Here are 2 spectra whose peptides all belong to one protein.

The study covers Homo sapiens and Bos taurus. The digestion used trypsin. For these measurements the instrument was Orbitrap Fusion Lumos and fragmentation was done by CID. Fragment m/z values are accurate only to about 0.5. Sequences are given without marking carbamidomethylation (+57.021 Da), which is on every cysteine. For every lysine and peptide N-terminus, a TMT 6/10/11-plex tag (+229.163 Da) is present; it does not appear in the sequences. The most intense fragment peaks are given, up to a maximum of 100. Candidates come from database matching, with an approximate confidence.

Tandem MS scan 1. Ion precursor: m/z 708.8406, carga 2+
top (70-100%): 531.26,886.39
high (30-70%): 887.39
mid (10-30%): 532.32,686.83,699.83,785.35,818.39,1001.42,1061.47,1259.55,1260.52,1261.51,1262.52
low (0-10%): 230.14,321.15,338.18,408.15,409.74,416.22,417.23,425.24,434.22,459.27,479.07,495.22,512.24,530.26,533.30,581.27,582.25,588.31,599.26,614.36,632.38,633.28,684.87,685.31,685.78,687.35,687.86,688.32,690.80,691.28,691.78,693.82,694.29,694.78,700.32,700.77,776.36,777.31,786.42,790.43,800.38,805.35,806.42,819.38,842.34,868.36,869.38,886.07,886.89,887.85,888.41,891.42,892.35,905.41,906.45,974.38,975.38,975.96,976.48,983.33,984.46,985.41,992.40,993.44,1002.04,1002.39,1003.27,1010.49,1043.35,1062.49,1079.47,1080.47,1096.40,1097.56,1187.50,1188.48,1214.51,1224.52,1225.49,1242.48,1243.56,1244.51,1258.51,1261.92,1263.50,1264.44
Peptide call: WDTWSSSYR (confidence 0.99)
Ions assigned:
y2 338.18
y3 425.24
y4 512.24
y5 599.26
y6 785.35
y7 886.39
y8 1001.42
b1 416.22
b2 531.26
b3 632.38
b4 818.39
b5 905.41
b6 992.40
b7 1079.47
b8 1242.48
y3-NH3 408.15
y5-H2O 581.27
y5-NH3 582.25
y7-H2O 868.36
y8-H2O 983.33
b4-H2O 800.38
b6-H2O 974.38
b7-H2O 1061.47
b8-H2O 1224.52
a4 790.43
a8 1214.51
precursor-H2O^2 699.83
b1+i 417.23
b2+i 532.32
b3+i 633.28
y6+i 786.42
b4+i 819.38
b5+i 906.45
b6-H2O+i 975.38
b6+i 993.44
b7-H2O+i 1062.49
b7+i 1080.47
b8-H2O+i 1225.49
b8+i 1243.56

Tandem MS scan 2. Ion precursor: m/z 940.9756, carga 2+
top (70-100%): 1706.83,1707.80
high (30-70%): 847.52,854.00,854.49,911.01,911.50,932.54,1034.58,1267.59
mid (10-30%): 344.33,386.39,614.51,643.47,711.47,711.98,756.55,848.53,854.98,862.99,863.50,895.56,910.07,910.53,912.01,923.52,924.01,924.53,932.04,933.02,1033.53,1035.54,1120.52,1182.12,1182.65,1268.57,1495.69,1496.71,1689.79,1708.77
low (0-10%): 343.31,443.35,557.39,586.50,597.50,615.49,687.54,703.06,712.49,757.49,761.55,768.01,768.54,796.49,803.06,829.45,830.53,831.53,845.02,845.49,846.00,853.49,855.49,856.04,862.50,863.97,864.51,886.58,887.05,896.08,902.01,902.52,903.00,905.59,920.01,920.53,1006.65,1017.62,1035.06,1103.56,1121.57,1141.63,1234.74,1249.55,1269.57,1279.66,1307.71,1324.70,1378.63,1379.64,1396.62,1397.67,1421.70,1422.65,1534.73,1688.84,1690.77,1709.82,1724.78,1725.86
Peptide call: RVEFSGECLNLGDR (confidence 0.99)
Ions assigned:
y6 687.54
y7 847.52
y9 1033.53
y10 1120.52
y11 1267.59
y12 1396.62
y13 1495.69
b1 386.39
b3 614.51
b4 761.55
b5 848.53
b6 905.59
b7 1034.58
b9 1307.71
b10 1421.70
b10^2 711.47
b11 1534.73
b13 1706.83
b13^2 854.00
y4-NH3 443.35
y5-NH3 557.39
y7-H2O 829.45
y10-NH3 1103.56
y11-H2O 1249.55
y12-H2O 1378.63
b3-NH3 597.50
b5-H2O 830.53
b7-NH3 1017.62
b13-H2O 1688.84
b13-NH3 1689.79
a3 586.50
a9 1279.66
precursor-H2O^2 932.04
b3+i 615.49
y10+i 1121.57
y11+i 1268.57
y12+i 1397.67
b10+i 1422.65
y13+i 1496.71
b13-NH3+i 1690.77
b13+i 1707.80

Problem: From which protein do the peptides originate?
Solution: Beta-crystallin B1 (CRYBB1, P07318, Bos taurus).

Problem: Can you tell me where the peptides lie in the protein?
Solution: RVEFSGECLNLGDR (74-87), WDTWSSSYR (125-133).

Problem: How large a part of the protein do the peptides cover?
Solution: 9% (23 of 253 residues).